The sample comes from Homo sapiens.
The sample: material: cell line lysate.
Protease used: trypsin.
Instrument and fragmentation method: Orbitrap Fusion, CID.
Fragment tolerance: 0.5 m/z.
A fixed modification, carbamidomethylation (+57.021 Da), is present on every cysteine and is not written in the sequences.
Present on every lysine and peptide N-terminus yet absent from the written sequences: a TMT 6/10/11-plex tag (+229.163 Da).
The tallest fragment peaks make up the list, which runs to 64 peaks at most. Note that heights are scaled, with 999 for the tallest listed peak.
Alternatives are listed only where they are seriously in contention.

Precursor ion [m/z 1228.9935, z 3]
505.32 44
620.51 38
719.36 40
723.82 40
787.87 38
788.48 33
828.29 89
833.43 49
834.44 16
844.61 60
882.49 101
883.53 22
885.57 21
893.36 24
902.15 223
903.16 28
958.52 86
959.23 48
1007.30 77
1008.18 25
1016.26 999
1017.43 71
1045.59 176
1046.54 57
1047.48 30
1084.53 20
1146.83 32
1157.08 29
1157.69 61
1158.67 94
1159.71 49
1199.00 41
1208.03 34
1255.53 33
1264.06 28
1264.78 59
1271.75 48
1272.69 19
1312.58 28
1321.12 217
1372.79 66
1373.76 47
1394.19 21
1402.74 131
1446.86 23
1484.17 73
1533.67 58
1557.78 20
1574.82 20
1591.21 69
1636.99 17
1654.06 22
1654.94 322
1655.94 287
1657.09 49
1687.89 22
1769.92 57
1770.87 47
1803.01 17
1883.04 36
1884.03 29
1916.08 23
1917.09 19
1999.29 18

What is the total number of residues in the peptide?
It contains 26 residues.

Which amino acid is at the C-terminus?
K, lysine.

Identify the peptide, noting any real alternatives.
1. KMDLTVNGEQLDLDPGQTLIYYVDEK (0.99)

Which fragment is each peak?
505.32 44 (y2)
620.51 38 (y3)
719.36 40 (y4)
723.82 40 (?)
787.87 38 (b10(2+))
788.48 33 (?)
828.29 89 (y12(2+))
833.43 49 (b3)
834.44 16 (b3 isotope)
844.61 60 (b11(2+))
882.49 101 (y5)
883.53 22 (y5 isotope)
885.57 21 (y13(2+))
893.36 24 (?)
902.15 223 (b12(2+))
903.16 28 (?)
958.52 86 (b13(2+))
959.23 48 (?)
1007.30 77 (?)
1008.18 25 (?)
1016.26 999 (b14(2+))
1017.43 71 (?)
1045.59 176 (y6)
1046.54 57 (y6 isotope)
1047.48 30 (?)
1084.53 20 (?)
1146.83 32 (b6)
1157.08 29 (b17(2+))
1157.69 61 (?)
1158.67 94 (y7)
1159.71 49 (y7 isotope)
1199.00 41 (?)
1208.03 34 (?)
1255.53 33 (?)
1264.06 28 (?)
1264.78 59 (?)
1271.75 48 (y8)
1272.69 19 (y8 isotope)
1312.58 28 (?)
1321.12 217 (b20(2+))
1372.79 66 (y9)
1373.76 47 (y9 isotope)
1394.19 21 (?)
1402.74 131 (b21(2+))
1446.86 23 (b9)
1484.17 73 (?)
1533.67 58 (?)
1557.78 20 (?)
1574.82 20 (b10)
1591.21 69 (?)
1636.99 17 (?)
1654.06 22 (?)
1654.94 322 (y12)
1655.94 287 (y12 isotope)
1657.09 49 (?)
1687.89 22 (b11)
1769.92 57 (y13)
1770.87 47 (y13 isotope)
1803.01 17 (b12)
1883.04 36 (y14)
1884.03 29 (y14 isotope)
1916.08 23 (b13)
1917.09 19 (b13 isotope)
1999.29 18 (?)

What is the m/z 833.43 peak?
Ion b3 is the peak at m/z 833.43: the first 3 residues (KMD), charge 1+.

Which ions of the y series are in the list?
y2, y3, y4, y5, y6, y7, y8, y9, y12, y13 and y14.

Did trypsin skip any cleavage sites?
The number of missed sites is 1: after K1.